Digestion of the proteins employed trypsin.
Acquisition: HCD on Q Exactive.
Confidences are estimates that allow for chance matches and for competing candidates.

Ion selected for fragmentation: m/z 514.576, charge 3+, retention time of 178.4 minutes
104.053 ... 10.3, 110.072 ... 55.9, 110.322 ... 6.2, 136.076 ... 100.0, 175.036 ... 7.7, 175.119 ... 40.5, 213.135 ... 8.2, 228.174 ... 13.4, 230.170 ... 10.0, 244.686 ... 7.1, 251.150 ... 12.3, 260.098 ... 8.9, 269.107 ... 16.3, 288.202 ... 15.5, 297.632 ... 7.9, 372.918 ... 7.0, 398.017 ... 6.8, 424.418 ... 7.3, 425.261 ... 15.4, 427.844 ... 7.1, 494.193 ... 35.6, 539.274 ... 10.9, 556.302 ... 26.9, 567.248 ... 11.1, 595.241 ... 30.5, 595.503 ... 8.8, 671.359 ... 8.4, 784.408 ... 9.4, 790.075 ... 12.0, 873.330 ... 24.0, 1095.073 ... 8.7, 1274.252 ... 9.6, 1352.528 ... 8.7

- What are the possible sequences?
  (tmt)-C(mmts)DTYDIMHLR (confidence 99%)

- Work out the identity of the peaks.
  imm(Y) 136.076; imm(H) 110.072; y1 175.119; b2 494.193; b3 595.241; y4 556.302; b5 873.330; int MH 269.107; y2 288.202; y3 425.261; int HL 251.150; a3 567.248; y4-17 539.274; imm(M) 104.053; tag ion 230.170; y6 784.408; y3^2+ 213.135

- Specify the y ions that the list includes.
  y1, y2, y3, y4 and y6.

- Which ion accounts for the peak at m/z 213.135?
  The annotation at m/z 213.135 is y3^2+, which stands for the last 3 residues (HLR), charge 2+.